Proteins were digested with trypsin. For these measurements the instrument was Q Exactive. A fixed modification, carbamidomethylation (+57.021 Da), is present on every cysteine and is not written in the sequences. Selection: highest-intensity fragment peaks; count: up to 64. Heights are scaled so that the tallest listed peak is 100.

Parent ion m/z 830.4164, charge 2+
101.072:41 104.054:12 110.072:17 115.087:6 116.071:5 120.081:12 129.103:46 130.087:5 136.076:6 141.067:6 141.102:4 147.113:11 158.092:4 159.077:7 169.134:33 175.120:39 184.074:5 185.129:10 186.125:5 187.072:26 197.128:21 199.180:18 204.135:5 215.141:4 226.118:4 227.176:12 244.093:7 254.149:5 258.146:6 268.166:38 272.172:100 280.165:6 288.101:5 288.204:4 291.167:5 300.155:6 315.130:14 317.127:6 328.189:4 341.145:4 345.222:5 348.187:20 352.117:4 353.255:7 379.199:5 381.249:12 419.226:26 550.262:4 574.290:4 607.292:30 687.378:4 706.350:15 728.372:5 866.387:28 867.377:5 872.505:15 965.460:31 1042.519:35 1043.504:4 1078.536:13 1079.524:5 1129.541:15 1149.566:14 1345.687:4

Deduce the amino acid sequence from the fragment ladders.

The precursor sits at m/z 830.4164 with charge 2+, so the neutral mass is 1658.818 Da.

Stepping through the y ions from the C-terminus, beginning from water plus a proton (19.018):
y1 147.113: +128.095 = K
y2 204.135: +57.022 = G
y3 291.167: +87.032 = S
y4 348.187: +57.020 = G
y5 419.226: +71.039 = A
y6 550.262: +131.036 = M
y7 607.292: +57.030 = G
y8 706.350: +99.058 = V
y9 866.387: +160.037 = C(+57.02)
y10 965.460: +99.073 = V
y11 1078.536: +113.076 = L/I
y12 1149.566: +71.030 = A
y14 1345.687: +196.121 = possibly P + V
Taking the last y ion from MH+ leaves 314.14 = possibly Q + W

Series: b; read from: N-terminus; start: a proton (1.007):
b? 187.072: +186.065 = possibly W, or A + D, or E + G
b? 315.130: +128.058 = Q

So far the sequence reads {186.065}Q{196.121}ALVCVGMAGSGK, with masses in place of the unread parts. I and L are not distinguished.

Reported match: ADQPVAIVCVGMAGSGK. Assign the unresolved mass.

AD accounts for the 186.065 gap (calc. 186.064).
PV accounts for the 196.121 gap (calc. 196.121).
The whole peptide comes to 1658.812 Da, against 1658.818 measured.

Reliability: very strong
Interpreted peaks: 129.103 y1-H2O; 101.072 immonium Q; 268.166 internal PVA; 965.460 y10; 607.292 y7; 866.387 y9; 187.072 b2; 419.226 y5; 348.187 y4; 706.350 y8; 315.130 b3; 1149.566 y12; 1078.536 y11; 104.054 immonium M; 381.249 internal PVAI; 147.113 y1; 159.077 a2; 317.127 internal CVG; 186.125 y2-H2O; 291.167 y3; 728.372 y15-H2O(2+); 130.087 y1-NH3; 204.135 y2; 550.262 y6; 341.145 internal DQP; 1345.687 y14